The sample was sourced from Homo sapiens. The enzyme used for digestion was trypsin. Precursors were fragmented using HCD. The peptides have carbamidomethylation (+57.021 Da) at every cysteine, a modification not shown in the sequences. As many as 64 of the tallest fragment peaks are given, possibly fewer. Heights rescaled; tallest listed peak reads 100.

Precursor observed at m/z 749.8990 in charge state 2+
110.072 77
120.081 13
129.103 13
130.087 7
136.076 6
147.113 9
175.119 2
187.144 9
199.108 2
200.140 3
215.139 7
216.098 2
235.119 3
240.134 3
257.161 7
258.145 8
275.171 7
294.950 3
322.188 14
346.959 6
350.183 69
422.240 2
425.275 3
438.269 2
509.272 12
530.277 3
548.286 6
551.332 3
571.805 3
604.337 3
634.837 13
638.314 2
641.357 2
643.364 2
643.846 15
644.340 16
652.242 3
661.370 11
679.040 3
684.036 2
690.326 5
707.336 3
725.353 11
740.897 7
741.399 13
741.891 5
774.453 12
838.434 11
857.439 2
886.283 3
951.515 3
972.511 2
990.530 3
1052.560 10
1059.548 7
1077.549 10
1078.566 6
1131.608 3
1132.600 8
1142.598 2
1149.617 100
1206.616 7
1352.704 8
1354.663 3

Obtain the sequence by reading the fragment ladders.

The neutral mass of the precursor (m/z 749.8990, 2+) is 1497.783 Da.

The y-ion series, read from the C-terminus, with a start of 19.018 (water plus a proton):
y1 147.113: +128.095 = K
y2 275.171: +128.058 = Q
y3 422.240: +147.069 = F
y4 509.272: +87.032 = S
y5 638.314: +129.042 = E
y6 725.353: +87.039 = S
y7 838.434: +113.081 = L/I
y8 951.515: +113.081 = L/I
y9 1052.560: +101.045 = T
y10 1149.617: +97.057 = P
Intact peptide (MH+) less the final y ion: 349.17 = a gap, left open

b series, N-terminal end first, starting from the mass of a proton (1.007):
b ion 350.183: +349.176 = a gap, left open
b ion 548.286: +198.103 = a mass that would fit P + T
b ion 661.370: +113.084 = L/I
b ion 774.453: +113.083 = L/I
b ion 990.530: +216.077 = a mass that would fit D + T, or E + S
b ion 1077.549: +87.019 = S
From the end of the b ladder to the whole peptide (MH+, less water): 403.23 = a gap, left open

The steps fix <gap 349.176>PTLLSESFQK, where a mass stands for residues that they leave open. Read L as L or I.

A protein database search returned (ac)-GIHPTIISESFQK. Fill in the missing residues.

349.176 Da is (ac)-GIH, whose residues add up to 349.175.
The peptide's calculated mass is 1497.783 Da.

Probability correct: 99%
Annotated peaks: 110.072 imm H | 120.081 imm F | 129.103 y1-18 | 130.087 y1-17 | 147.113 y1 | 187.144 int(TI-28) | 199.108 int(PT) | 215.139 int(TI) | 235.119 int(HP) | 257.161 y2-18 | 258.145 y2-17 | 275.171 y2 | 322.188 a3 | 350.183 b3 | 422.240 y3 | 425.275 int(PTII) | 509.272 y4 | 530.277 b5-18 | 548.286 b5 | 634.837 y11-18^2 | 638.314 y5 | 641.357 int(PTIISE) | 643.364 b6-18 | 643.846 y11^2 | 661.370 b6 | 707.336 y6-18 | 725.353 y6 | 740.897 p-18^2 | 741.399 p-17^2 | 774.453 b7 | 838.434 y7 | 951.515 y8 | 972.511 b9-18 | 990.530 b9 | 1052.560 y9 | 1059.548 b10-18 | 1077.549 b10 | 1131.608 y10-18 | 1132.600 y10-17 | 1149.617 y10 | 1206.616 b11-18 | 1352.704 b12